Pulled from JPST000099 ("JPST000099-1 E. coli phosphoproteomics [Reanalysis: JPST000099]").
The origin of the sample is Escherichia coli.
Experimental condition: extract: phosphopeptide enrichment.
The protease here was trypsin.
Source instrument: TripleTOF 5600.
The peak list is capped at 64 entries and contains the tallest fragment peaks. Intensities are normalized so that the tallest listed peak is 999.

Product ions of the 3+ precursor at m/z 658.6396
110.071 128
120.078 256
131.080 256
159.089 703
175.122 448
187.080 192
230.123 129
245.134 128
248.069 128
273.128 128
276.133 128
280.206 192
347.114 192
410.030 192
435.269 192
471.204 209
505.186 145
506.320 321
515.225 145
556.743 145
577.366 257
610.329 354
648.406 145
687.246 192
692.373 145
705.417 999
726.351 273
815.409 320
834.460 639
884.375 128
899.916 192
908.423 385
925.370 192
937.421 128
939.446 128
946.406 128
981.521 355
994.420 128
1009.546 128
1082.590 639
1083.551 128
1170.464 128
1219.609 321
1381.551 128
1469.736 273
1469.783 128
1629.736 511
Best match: SAWC[+57.0215]SYHTFEGAAAFLR 99%
Modifications: carbamidomethylation on C4; Elemental formula: C90H124N24O25S; Mass error: +4.0 ppm; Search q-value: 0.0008; From protein: Bacterial non-heme ferritin (ftnA, P0A9A0); Residues: 28-44; Precursor neutral mass: 1972.897 Da; Specificity: one end was not made by the enzyme; Order taken from the database: S1-A2, S5-Y6, G11-A13, F15-L16
Identified fragments:
* 705.417 = y(7)
* 159.089 = imm(W)
* 834.460 = y(8)
* 1082.590 = y(10)
* 1629.736 = y(14)
* 175.122 = y(1)
* 908.423 = y(15)^2
* 981.521 = y(9)
* 610.329 = y(11)^2
* 506.320 = y(4)
* 1219.609 = y(11)
* 726.351 = y(13)-18^2
* 1469.736 = y(13)
* 120.078 = imm(F)
* 131.080 = a(2)
* 435.269 = y(3)
* 899.916 = y(15)-17^2
* 505.186 = b(4)
* 515.225 = internal HTFE
* 110.071 = imm(H)